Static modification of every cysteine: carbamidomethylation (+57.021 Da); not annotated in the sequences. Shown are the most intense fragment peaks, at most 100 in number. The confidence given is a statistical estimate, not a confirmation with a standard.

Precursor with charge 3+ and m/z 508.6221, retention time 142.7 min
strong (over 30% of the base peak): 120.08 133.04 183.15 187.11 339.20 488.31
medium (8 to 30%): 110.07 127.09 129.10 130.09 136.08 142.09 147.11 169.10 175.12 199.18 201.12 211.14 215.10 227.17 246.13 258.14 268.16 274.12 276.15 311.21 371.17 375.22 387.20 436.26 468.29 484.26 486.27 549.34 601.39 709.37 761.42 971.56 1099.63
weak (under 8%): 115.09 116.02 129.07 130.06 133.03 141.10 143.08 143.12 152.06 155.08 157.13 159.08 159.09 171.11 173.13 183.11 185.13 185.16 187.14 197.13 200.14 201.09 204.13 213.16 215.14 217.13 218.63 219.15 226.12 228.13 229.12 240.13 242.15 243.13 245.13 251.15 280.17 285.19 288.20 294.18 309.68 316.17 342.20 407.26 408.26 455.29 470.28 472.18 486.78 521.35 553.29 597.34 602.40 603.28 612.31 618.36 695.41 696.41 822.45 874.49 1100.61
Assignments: y1 147.11; y2 276.15; y3 375.22; y4 488.31; y5 601.39; y6 761.42; y8 971.56; y13+++ 470.28; b2 215.10; b6 553.29; y1-H2O 129.10; y1-NH3 130.09; y2-H2O 258.14; a2 187.11; int GAP 226.12; int LGA 242.15; int PLG 268.16; int PLGA 339.20; int IVE 342.20; int PLC 371.17; int LCI 387.20; int PLGAP 436.26; int IIVE 455.29; int PLCI 484.26; int CIIV 486.27; int PLGAPL 549.34; int PLCII 597.34; int PLCIIV 696.41; Imm-C(cam) 133.04
Match: DVPLGAPLCIIVEK, probability 0.99
Modified residues: only the fixed ones | Bond coverage: 9 of 13 | Organism: Mus musculus | Precursor neutral mass: 1522.844 Da | Residues the ladder does not order: P3-A6, P7-L8

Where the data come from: Species of origin: Mus musculus. Experimental condition: genotype: wild type. enzyme=trypsin. Peptides were fragmented with HCD and the spectra were recorded on Q Exactive Plus.